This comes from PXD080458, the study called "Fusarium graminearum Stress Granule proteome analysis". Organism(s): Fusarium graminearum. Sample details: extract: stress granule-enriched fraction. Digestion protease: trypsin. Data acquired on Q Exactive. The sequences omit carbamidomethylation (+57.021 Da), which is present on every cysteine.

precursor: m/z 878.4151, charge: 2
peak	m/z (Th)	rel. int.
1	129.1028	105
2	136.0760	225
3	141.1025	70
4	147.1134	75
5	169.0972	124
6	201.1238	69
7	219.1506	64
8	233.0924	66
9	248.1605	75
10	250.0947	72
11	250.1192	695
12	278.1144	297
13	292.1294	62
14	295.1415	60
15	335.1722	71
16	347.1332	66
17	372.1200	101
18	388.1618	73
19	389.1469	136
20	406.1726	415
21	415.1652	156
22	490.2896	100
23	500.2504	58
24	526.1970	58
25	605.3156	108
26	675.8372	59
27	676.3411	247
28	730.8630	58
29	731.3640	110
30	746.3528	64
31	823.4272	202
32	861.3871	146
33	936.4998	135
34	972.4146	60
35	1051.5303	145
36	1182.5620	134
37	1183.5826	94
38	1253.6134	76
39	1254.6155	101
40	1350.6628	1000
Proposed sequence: NYQPAMDLFADELTK
Confidence: almost certain
PTMs: none
Formula: C78H118N18O26S
Precursor error: -1.6 ppm
Protein match: Hsp70 nucleotide exchange factor FES1 (FES1, Q4I624)
Protein positions: 169-183
Protein's organism: Gibberella zeae
Measured neutral mass: 1754.816 Da
Labelled peaks: 129.1028 = y1-H2O, 136.0760 = imm Y, 141.1025 = internal PA-CO, 147.1134 = y1, 169.0972 = internal PA, 248.1605 = y2, 250.1192 = a2, 278.1144 = b2, 292.1294 = internal YQ, 388.1618 = b3-H2O, 389.1469 = b3-NH3, 406.1726 = b3, 415.1652 = internal PAMD, 490.2896 = y4, 605.3156 = y5, 675.8372 = y12^2, 730.8630 = y13-H2O^2, 823.4272 = y7, 936.4998 = y8, 1051.5303 = y9, 1182.5620 = y10, 1253.6134 = y11, 1254.6155 = y11 13C, 1350.6628 = y12